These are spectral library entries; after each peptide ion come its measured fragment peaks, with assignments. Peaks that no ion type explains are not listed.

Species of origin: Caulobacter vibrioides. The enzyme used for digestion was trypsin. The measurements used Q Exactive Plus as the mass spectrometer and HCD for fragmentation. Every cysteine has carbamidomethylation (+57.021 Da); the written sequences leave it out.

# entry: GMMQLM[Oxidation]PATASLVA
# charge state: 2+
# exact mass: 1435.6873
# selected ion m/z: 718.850
# m/e INTENSITY Ion
104.053 416 Imm-M
161.074 145 a2+
169.097 99 internal PA
173.129 99 internal SL-CO
185.165 141 internal LV-CO
189.069 240 b2+
189.123 999 y2+
201.123 127 internal SL
213.160 118 internal LV
242.150 68 internal QL
252.134 204 internal PAT-H2O
260.105 365 internal MQ
261.127 99 internal LM[Oxidation]
270.145 167 internal PAT
316.133 68 internal M[Oxidation]PA
320.110 160 b3+
341.182 177 internal PATA
373.191 81 internal MQL
389.185 89 internal QLM[Oxidation]
417.181 72 internal M[Oxidation]PAT
428.213 179 internal PATAS
448.168 139 b4+
520.226 84 internal MQLM[Oxidation]
541.300 177 internal PATASL
544.225 81 b5-NH3+
561.252 196 b5+
644.288 200 b6-CH4SO+
691.264 120 b6-NH3+
708.287 625 b6+
876.375 170 b8+
959.415 70 b9-H2O+
977.428 101 b9+
1030.455 70 b10-H2O+
1048.462 111 b10+
1117.483 308 b11-H2O+
1135.494 211 b11+
P(correct): 0.99